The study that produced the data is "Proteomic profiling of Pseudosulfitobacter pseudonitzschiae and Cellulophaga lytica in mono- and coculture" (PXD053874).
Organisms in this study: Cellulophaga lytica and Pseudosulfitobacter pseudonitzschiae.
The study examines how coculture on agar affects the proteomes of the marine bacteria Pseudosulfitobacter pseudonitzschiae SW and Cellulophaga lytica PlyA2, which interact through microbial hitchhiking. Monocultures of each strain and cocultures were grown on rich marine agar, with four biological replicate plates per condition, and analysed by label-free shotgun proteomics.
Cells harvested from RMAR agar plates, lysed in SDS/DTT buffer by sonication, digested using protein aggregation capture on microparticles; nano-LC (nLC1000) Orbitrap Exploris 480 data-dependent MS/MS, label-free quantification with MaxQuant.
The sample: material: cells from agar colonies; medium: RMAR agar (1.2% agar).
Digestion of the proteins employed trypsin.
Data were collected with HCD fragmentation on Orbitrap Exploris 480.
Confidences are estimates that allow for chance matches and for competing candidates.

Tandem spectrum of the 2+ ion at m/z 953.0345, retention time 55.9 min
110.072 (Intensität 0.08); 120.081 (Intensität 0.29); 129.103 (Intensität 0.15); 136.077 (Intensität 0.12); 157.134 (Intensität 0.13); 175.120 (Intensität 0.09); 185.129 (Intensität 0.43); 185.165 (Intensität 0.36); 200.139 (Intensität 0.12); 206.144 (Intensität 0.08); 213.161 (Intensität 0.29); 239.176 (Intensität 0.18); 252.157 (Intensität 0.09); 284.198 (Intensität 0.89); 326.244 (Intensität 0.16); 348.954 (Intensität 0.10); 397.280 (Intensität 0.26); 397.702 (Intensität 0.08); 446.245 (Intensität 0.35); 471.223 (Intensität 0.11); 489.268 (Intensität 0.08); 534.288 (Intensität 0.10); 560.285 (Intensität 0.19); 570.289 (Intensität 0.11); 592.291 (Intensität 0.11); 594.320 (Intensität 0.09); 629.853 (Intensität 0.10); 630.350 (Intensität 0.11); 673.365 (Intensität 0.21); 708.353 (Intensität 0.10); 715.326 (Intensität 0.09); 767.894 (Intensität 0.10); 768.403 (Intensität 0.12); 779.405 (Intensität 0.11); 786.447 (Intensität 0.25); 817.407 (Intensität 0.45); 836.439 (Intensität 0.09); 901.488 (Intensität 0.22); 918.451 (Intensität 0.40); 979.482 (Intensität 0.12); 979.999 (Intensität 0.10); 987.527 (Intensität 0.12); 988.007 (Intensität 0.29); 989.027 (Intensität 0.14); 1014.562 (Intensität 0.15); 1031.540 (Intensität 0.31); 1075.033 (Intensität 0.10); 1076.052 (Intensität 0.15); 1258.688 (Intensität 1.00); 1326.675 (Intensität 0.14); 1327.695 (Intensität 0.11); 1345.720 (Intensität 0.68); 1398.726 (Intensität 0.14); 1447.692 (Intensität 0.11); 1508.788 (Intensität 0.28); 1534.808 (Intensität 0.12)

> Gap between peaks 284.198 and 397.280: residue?
gap=113.082; residue=leucine or isoleucine (L/I); residue mass=113.084

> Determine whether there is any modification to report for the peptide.
Modifications to report: none.

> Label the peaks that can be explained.
446.25: y4; 560.29: y5; 673.37: y6; 786.45: y7; 901.49: y8; 1014.56: y9; 1258.69: y11; 629.85: y11^2; 1345.72: y12; 1508.79: y13; 185.13: b2; 284.20: b3; 397.28: b4; 129.10: y1-18; 1327.70: y12-18; 157.13: a2; 185.17: int(LV-28); 213.16: int(LV); 326.24: int(LVL); 489.27: int(FIDL); 120.08: F immonium; 136.08: Y immonium; 630.35: y11^2 iso1

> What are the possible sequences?
ALVLYSPFIDLLNPAMK - secure, 99%
Probably co-isolated: NLNEVEEIAGNIIGMNLITPQTSAEGK/3 at m/z 952.49, with 471.22: b4; 570.29: b5; 592.29: y6; 817.41: y8; 918.45: y9; 1031.54: y10